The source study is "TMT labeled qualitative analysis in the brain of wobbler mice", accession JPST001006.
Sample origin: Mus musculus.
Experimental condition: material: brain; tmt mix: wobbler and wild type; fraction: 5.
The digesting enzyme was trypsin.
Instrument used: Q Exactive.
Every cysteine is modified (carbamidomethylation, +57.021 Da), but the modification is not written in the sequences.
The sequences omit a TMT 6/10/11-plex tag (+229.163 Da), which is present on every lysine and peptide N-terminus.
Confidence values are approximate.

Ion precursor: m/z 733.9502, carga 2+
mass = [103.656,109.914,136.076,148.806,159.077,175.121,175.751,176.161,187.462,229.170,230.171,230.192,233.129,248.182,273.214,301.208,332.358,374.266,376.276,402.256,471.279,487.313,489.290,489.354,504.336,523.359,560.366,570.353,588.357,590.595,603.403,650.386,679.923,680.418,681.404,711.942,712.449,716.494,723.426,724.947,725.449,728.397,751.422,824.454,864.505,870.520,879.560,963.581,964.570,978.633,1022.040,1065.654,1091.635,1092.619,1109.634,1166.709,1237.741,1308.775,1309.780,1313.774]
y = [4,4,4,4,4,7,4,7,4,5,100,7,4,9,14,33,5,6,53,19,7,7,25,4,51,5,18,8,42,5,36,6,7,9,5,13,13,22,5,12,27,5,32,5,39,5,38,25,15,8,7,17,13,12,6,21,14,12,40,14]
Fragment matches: y1 +K = 376.276, y2 +Q = 504.336, y3 +V = 603.403, y4 +L = 716.494, y5 +Y = 879.560, y6 +V = 978.633, y7 +S = 1065.654, y8 +T = 1166.709, b1 +A = 301.208, b2 +T = 402.256, b3 +S = 489.290, b4 +V = 588.357, b5 +Y = 751.422, b6 +L = 864.505, b7 +V = 963.581, b8 +Q = 1091.635, y2-NH3 = 487.313, b3-H2O = 471.279, b4-H2O = 570.353, a1 = 273.214, a2 = 374.266, a4 = 560.366, a5 = 723.426, parent-H2O++ = 724.947, parent-NH3++ = 725.449, imm Y = 136.076, whole tag = 230.171
Peptide matches:
- ATSVYLVQK, 99%
Formula: C62[13C]8H117N13[15N]2O18; Calculated mass: 1465.8910 Da; Error: -3.5 ppm; Intensity explained: 72%; From protein: DIS3-like exonuclease 2 (Dis3l2, Q8CI75); Residues the ladder does not order: none